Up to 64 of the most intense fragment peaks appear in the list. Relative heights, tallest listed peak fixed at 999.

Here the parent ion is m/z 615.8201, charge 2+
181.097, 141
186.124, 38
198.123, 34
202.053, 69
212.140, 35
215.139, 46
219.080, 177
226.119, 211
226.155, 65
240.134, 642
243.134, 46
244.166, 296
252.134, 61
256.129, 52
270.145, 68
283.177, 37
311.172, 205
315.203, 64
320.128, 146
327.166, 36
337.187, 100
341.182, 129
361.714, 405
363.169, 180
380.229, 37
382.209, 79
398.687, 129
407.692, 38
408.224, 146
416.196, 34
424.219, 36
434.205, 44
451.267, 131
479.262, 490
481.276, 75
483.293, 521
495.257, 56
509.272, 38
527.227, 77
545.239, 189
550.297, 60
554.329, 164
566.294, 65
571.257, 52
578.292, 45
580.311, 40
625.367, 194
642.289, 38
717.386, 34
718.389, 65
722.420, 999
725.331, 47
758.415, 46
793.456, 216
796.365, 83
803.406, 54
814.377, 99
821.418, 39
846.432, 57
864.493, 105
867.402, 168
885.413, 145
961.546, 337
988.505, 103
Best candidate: IEAAESNEVLR (prob. 90%)
Formula: C51H87N15O20
Monoisotopic mass: 1229.6252 Da
Protein match: Lipoprotein, putative (CT1294, Q8KCW3)
Stretches of unproven order: I1-E2, S6-R11
Identified fragments: 717.386 y6, 846.432 y7, 988.505 y9, 243.134 b2, 215.139 a2

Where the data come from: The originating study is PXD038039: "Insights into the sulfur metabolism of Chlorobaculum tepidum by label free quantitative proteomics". Sample from Chlorobaculum tepidum TLS. Conditions of this sample: material: extracellular sulfur globules; time: 20 hours post incubation. The protease used was trypsin. Acquired with HCD fragmentation.